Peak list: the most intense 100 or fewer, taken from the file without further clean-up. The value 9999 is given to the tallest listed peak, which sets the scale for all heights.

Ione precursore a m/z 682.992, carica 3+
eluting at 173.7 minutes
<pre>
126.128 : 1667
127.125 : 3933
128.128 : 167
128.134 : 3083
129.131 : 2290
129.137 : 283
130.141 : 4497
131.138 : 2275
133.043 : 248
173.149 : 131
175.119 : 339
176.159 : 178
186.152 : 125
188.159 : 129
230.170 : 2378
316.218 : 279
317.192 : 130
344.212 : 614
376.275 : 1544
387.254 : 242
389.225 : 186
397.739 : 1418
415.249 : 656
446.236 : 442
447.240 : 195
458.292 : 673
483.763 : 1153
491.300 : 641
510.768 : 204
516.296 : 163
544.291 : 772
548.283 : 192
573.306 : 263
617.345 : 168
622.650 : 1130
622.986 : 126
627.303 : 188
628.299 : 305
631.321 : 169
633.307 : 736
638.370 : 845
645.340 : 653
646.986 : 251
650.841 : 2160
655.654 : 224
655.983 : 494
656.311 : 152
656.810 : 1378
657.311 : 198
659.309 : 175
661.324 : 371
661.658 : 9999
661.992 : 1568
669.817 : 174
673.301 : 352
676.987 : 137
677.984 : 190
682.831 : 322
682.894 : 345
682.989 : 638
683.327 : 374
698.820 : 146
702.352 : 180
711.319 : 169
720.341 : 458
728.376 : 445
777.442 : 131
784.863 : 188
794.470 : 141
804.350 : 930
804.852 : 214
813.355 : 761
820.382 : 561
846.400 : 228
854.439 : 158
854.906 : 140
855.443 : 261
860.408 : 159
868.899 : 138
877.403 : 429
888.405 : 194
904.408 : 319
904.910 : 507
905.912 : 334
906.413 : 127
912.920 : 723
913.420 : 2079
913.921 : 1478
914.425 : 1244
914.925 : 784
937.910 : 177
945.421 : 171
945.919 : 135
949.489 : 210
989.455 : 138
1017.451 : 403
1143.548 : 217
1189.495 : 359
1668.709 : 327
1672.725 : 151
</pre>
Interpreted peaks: {"376.275": "y1 +K[+229.1629]", "491.300": "y2 +D", "638.370": "y3 +F", "794.470": "y4 +R", "397.739": "y4(2+)", "483.763": "y6(2+) +GD", "548.283": "y7(2+) +E", "628.299": "y8(2+) +C[+57.0215]", "344.212": "b1 +[+229.1629]-N", "415.249": "b2 +A", "544.291": "b3 +E", "645.340": "b4 +T", "777.442": "y4-NH3", "389.225": "y4-NH3(2+)", "949.489": "y6-NH3", "728.376": "b5-CH4SO", "888.405": "b6-CH4SO", "1017.451": "b7-CH4SO", "1189.495": "b9-CH4SO", "316.218": "a1", "387.254": "a2", "516.296": "a3", "617.345": "a4", "661.658": "p-CH4SO(3+)", "676.987": "p-H2O(3+)", "682.989": "p(3+)", "133.043": "Imm-C(cam)", "230.170": "intact tag", "126.128": "reporter ion", "127.125": "reporter ion", "128.128": "reporter ion", "128.134": "reporter ion", "129.131": "reporter ion", "129.137": "reporter ion", "130.141": "reporter ion", "131.138": "reporter ion", "661.992": "p-CH4SO(3+) isotope", "683.327": "p(3+) isotope"}
Top hit: [+229.1629]-NAETM[+15.9949]C[+57.0215]EGDRFDK[+229.1629]
Confidence in the match: very strong, 99%
Also possible: none
Modifications: a TMT 6/10/11-plex tag on the N-terminus, oxidation on M5, carbamidomethylation on C6 and a TMT 6/10/11-plex tag on K13
Molecular formula: C78[13C]8H137N21[15N]2O30S2
Theoretical neutral mass: 2045.9552 Da
Intensity explained: 64%
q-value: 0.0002
From protein: Kinesin associated protein (KAP, Q5G8B9)
Protein positions: 533-545
Observed mass: 2045.954 Da

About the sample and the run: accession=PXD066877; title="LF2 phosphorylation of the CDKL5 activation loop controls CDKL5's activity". Species sampled: Chlamydomonas reinhardtii. Cleaved with trypsin. Fragmentation technique: HCD.